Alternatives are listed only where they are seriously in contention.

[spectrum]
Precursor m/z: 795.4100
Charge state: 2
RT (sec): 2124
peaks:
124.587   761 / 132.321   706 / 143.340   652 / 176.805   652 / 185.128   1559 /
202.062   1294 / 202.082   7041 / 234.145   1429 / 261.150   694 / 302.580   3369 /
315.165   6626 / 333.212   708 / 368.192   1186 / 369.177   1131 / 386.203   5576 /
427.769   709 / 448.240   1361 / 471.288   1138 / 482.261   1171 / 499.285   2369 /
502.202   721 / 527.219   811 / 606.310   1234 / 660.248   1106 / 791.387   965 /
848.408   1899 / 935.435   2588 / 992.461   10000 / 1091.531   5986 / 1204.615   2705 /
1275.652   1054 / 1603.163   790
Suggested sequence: SNIALVGSGANSADVSK - 99%
Formula: C65H112N20O26
Calculated monoisotopic mass: 1588.8057 Da
Explained intensity: 82%
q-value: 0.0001
Organism: Aspergillus brasiliensis
Neutral mass: 1588.805 Da
Order not shown by the fragments: S1-N2, A10-N11, S12-A13, S16-K17
Annotated peaks: y2 = 234.145, y3 = 333.212, y4 = 448.240, y6 = 606.310, y8 = 791.387, y9 = 848.408, y10 = 935.435, y11 = 992.461, y12 = 1091.531, y13 = 1204.615, y14 = 1275.652, b2 = 202.082, b3 = 315.165, b4 = 386.203, b5 = 499.285, b4-H2O = 368.192, b4-NH3 = 369.177, b5-NH3 = 482.261, a5 = 471.288, int(IA) = 185.128

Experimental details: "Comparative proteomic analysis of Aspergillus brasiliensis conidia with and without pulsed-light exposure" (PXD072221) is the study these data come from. Sample organism: Aspergillus brasiliensis CBS 101740. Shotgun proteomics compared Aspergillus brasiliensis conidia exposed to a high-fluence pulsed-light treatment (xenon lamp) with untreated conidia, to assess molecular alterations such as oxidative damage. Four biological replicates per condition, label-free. Sample conditions: strain: CBS 101740; material: conidia; treatment: untreated control; dose: 0 J/cm2. Digest: trypsin. Data acquired on Q Exactive HF.